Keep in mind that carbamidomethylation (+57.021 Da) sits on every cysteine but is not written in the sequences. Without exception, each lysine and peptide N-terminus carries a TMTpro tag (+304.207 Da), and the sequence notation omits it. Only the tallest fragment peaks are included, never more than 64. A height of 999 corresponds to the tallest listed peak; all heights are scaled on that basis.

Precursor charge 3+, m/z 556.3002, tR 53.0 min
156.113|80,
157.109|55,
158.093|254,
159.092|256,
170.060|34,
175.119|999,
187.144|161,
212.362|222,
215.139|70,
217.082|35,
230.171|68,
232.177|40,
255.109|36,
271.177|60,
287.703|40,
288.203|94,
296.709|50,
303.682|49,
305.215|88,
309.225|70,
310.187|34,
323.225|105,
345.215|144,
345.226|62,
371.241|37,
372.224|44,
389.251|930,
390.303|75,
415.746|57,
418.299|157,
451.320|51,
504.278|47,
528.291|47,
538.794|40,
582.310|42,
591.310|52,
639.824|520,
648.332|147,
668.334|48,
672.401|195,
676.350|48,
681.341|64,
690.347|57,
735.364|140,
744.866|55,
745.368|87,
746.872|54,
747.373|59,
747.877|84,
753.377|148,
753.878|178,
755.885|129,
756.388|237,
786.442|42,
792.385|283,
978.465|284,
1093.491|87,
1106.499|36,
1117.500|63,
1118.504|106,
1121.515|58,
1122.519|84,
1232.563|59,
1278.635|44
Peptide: IRDWGSGSDTLR
P(correct): 99%
PTMs: only the fixed ones
Elemental formula: C65[13C]7H116N20[15N]2O23
Calculated monoisotopic mass: 1665.8759 Da
Mass error: +1.7 ppm
Backbone bonds with an ion: 11 of 11
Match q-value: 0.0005
Protein match: Sarcoplasmic/endoplasmic reticulum calcium ATPase 3 (Atp2a3, Q64518)
Position in protein: 549-560
Order not shown by the fragments: none
Fragment assignments: [(157.109, "y1-H2O"), (158.093, "y1-NH3"), (159.092, "W immonium"), (175.119, "y1"), (187.144, "int. TL-CO"), (215.139, "int. TL"), (217.082, "int. DT"), (271.177, "y2-NH3"), (287.703, "b2++"), (288.203, "y2"), (305.215, "whole tag"), (345.215, "b3++"), (371.241, "y3-H2O"), (372.224, "y3-NH3"), (389.251, "y3"), (390.303, "a1"), (418.299, "b1"), (504.278, "y4"), (538.794, "b7++"), (582.310, "b8++"), (591.310, "y5"), (639.824, "b9++"), (648.332, "y6"), (672.401, "b3-NH3"), (681.341, "b10-H2O++"), (690.347, "b10++"), (735.364, "y7"), (792.385, "y8"), (978.465, "y9"), (1093.491, "y10"), (1232.563, "y11-NH3"), (1278.635, "b9")]

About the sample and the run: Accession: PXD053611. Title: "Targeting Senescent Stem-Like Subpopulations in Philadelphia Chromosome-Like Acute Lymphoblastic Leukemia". Species sampled: Mus musculus. Sample details: run type: fraction series; material: leukemia cells from xenograft; health: CRLF2-rearranged Ph-like B-cell acute lymphoblastic leukemia; treatment: ruxolitinib in vivo; extract: TiO2 phosphopeptide enrichment; mixed channels: ruxolitinib 0, 3, 7, 28, 56 days in two xenograft models; fraction: 10. Enzyme: trypsin. Which instrument and fragmentation? Q Exactive HF and HCD.